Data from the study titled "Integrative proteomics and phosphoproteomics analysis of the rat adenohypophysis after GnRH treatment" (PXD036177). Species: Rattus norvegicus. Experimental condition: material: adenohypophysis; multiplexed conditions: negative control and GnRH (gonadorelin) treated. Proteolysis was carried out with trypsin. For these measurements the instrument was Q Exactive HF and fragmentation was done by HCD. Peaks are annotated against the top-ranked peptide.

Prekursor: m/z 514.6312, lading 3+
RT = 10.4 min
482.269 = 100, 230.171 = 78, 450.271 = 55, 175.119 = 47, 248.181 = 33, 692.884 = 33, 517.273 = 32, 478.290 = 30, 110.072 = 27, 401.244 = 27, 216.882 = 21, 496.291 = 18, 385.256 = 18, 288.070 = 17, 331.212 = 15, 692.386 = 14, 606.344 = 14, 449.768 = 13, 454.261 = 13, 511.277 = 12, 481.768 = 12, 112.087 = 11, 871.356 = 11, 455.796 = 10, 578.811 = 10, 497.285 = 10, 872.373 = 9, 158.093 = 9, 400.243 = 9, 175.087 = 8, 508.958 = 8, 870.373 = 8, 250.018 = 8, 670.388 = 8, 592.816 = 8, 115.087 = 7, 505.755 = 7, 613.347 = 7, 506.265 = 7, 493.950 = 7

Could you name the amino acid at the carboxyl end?
Arginine (R).

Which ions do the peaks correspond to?
110.07 is immonium H | 112.09 is immonium R-17 | 158.09 is y1-17 | 175.12 is y1 | 230.17 is intact tag | 331.21 is y3 | 454.26 is b2 | 455.80 is b4(2+) | 508.96 is precursor-17(3+) | 517.27 is y5 | 606.34 is b7(2+) | 613.35 is y9(2+)

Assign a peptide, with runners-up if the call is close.
(tmt)-SHVK(tmt)N(deam)GEVGR
Probability correct: 0.99
Other contenders: nothing close

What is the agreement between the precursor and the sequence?
The theoretical m/z is 514.6315, which gives an error of -0.6 ppm.